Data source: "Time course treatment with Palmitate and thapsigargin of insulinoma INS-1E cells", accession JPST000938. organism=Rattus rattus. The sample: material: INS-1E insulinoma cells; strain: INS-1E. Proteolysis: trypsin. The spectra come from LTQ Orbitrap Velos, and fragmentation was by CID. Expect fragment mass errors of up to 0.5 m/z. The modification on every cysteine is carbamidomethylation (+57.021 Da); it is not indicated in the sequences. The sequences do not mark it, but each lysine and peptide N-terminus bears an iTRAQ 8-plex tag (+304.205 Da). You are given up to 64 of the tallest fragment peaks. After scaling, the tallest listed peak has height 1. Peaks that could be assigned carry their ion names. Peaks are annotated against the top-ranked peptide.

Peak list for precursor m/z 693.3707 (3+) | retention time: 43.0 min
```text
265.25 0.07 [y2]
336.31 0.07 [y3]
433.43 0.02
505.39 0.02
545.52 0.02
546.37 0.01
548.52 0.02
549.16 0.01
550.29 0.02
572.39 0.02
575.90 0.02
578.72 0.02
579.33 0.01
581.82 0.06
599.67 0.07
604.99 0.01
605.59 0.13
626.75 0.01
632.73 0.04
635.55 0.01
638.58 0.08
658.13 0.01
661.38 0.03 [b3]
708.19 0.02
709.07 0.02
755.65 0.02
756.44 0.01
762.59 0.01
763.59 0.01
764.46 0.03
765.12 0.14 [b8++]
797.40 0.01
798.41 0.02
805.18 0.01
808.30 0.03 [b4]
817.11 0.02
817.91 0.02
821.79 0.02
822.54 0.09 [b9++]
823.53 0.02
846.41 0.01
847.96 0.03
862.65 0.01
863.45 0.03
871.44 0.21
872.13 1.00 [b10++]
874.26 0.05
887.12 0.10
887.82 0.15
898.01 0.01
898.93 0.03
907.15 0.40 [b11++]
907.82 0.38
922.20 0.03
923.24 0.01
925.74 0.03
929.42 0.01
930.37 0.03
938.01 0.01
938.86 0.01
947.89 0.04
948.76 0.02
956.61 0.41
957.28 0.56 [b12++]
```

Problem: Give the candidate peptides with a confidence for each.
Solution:
* QLDFNSSKDVAVM[Oxidation] | 0.99

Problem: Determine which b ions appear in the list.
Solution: b3, b4, b8, b9, b10, b11 and b12.

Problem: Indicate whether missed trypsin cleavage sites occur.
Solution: Cleavage was missed after K8, for a total of 1.